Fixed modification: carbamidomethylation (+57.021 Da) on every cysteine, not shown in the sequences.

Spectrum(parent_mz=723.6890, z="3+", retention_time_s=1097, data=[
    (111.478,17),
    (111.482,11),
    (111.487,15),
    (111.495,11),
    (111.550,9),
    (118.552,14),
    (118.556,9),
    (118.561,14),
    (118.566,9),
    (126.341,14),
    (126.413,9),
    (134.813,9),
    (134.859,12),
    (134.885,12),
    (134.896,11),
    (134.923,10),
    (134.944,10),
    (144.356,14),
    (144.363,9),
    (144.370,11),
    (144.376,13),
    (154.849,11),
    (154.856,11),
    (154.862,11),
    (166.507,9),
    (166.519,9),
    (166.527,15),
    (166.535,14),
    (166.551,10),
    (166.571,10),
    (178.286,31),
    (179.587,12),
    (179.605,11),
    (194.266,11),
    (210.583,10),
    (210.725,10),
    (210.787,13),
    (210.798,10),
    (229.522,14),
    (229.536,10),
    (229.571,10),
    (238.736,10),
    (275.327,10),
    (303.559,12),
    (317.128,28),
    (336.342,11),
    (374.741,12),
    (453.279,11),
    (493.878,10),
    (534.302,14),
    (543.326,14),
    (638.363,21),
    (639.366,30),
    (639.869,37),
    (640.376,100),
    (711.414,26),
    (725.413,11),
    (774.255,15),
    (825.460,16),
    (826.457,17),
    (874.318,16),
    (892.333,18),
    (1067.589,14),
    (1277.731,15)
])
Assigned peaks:
y4: 543.326
y5: 640.376
y6: 711.414
y7: 825.460
y8: 1067.589
y8²⁺: 534.302
y10: 1277.731
y10²⁺: 639.366
y12²⁺: 725.413
b3: 317.128
b8: 892.333
b7-NH3: 774.255
b8-H2O: 874.318
internal-PIK[GG]: 453.279
internal-PIK[GG]NA: 638.363
y10²⁺ 13C: 639.869
y7 13C: 826.457
Ranking:
1) CGVCNEATPIK[GG]NAPPGK[GG]K, outside chance, 30%
2) CGVCNEATPIK[GG]NAPPGKK[GG], outside chance, 10%
Observed mass: 2168.045 Da

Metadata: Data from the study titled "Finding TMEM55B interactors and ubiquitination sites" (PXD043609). The material is from Homo sapiens. The sample: strain: U2OS; material: cells; genotype: overexpression of TMEM55B-GFP; extract: GFP immunoprecipitation, gel bands. Cleaved with trypsin. These are HCD spectra acquired on Orbitrap Fusion Lumos.